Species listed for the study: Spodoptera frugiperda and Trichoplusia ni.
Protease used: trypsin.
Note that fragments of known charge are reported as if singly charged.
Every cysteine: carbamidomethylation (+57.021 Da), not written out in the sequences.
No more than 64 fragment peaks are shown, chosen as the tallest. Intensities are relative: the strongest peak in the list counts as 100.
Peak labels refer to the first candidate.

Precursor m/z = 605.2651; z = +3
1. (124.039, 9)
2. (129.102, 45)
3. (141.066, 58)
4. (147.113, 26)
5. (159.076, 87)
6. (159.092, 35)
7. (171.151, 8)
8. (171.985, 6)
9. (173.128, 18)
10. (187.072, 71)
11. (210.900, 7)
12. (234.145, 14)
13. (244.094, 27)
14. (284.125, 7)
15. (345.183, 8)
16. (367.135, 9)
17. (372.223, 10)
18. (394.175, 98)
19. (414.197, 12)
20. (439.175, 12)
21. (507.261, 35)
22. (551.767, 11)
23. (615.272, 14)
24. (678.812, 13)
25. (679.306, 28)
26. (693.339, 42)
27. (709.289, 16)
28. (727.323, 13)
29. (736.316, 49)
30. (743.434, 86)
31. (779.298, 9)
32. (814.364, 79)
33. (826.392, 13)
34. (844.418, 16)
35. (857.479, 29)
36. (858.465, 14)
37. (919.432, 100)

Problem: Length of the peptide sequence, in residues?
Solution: Peptide length = 17 residues.

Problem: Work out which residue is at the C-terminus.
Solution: Lysine (K)

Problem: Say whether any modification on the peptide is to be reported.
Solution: No.

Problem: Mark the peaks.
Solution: 147.113 = y1, 234.145 = y2, 394.175 = y3, 507.261 = y4, 693.339 = y5, 919.432 = y7, 678.812 = y12^2, 736.316 = y13^2, 814.364 = y15^2, 187.072 = b2, 244.094 = b3, 129.102 = y1-H2O, 727.323 = y13-H2O^2, 439.175 = b10-H2O^2, 159.076 = a2, 367.135 = internal GHGD, 159.092 = imm. W

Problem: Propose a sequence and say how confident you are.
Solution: GEGVDAGHGDPEWICSK (0.99)

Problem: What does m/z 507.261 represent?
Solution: The peak at m/z 507.261 comes from y4, that is, the last 4 residues (ICSK), charge 1+.

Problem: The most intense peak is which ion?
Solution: m/z: 919.432 | Ion: y7 | Description: the last 7 residues (PEWICSK), charge 1+

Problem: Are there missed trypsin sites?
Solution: The peptide contains none.